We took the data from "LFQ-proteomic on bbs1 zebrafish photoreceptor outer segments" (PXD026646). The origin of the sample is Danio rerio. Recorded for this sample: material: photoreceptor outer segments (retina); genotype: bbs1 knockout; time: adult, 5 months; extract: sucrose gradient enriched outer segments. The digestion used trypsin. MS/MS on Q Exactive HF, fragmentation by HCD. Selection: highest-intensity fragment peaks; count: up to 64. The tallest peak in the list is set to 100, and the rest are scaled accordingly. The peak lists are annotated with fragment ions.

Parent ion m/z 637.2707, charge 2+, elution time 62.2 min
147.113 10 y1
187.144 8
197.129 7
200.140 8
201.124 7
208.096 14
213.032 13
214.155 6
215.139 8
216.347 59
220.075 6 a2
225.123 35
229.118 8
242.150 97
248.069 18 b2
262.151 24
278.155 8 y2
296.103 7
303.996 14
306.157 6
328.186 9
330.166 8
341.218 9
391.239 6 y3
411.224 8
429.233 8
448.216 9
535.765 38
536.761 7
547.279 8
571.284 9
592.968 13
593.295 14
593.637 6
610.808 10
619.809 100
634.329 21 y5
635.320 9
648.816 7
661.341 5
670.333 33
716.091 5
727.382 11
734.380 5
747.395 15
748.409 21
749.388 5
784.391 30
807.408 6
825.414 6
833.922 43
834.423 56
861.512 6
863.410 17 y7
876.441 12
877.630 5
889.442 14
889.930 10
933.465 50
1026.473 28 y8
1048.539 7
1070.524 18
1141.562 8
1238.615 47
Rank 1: SC(cam)YNDGWLMK - 90%
Chemical formula: C55H80N14O17S2; Precursor error: +0.1 ppm; Cleavages seen: 6 of 9; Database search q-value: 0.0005; Observed mass: 1272.527 Da; Residues the ladder does not order: S1-C2, N4-D5, G6-W7